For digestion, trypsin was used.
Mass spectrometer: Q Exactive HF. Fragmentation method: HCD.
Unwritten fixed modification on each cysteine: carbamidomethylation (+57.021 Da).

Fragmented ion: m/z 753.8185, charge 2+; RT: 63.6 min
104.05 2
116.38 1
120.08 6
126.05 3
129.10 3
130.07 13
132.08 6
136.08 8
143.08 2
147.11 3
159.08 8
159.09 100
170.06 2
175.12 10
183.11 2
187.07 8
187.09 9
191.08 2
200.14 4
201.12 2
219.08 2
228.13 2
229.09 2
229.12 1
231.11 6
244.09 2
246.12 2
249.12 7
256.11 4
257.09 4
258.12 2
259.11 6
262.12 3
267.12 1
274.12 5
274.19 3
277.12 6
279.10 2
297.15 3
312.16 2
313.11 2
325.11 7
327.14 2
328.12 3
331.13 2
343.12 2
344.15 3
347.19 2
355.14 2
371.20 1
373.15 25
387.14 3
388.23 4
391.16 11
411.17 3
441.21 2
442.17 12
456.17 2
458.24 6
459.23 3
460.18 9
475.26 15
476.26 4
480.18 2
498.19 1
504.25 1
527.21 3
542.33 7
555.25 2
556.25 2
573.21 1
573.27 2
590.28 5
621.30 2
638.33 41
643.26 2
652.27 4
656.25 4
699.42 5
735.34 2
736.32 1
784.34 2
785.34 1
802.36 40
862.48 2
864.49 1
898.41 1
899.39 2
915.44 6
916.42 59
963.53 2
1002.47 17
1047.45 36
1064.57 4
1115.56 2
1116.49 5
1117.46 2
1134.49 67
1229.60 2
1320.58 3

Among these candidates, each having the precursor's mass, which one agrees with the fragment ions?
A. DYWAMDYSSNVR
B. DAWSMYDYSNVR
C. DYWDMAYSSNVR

Option B, DAWSMYDYSNVR.

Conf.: 0.99
Ions assigned:
- 104.05: immonium M
- 136.08: immonium Y
- 159.08: a2
- 159.09: immonium W
- 175.12: y1
- 187.07: b2
- 191.08: internal-SM-CO
- 219.08: internal-SM
- 246.12: internal-WS-CO
- 256.11: internal-WS-H2O
- 274.12: internal-WS
- 274.19: y2
- 279.10: internal-YD
- 355.14: b3-H2O
- 371.20: y3-NH3
- 373.15: b3
- 388.23: y3
- 442.17: b4-H2O
- 458.24: y4-NH3
- 460.18: b4
- 475.26: y4
- 573.21: internal-MYDY
- 621.30: y5-NH3
- 638.33: y5
- 652.27: y10-NH3 2+
- 735.34: y6-H2O
- 736.32: y6-NH3
- 898.41: y7-H2O
- 899.39: y7-NH3
- 916.42: y7
- 1047.45: y8
- 1116.49: y9-H2O
- 1117.46: y9-NH3
- 1134.49: y9
- 1320.58: y10
Likely interfering peptide: EFNISIPDDQAEK/2 at m/z 753.36, with y1 147.11, b2 277.12, y3 347.19, b3 391.16, b4 504.25, y5 590.28, y7 802.36, y8 915.44, y9 1002.47, y10 1115.56, y11 1229.60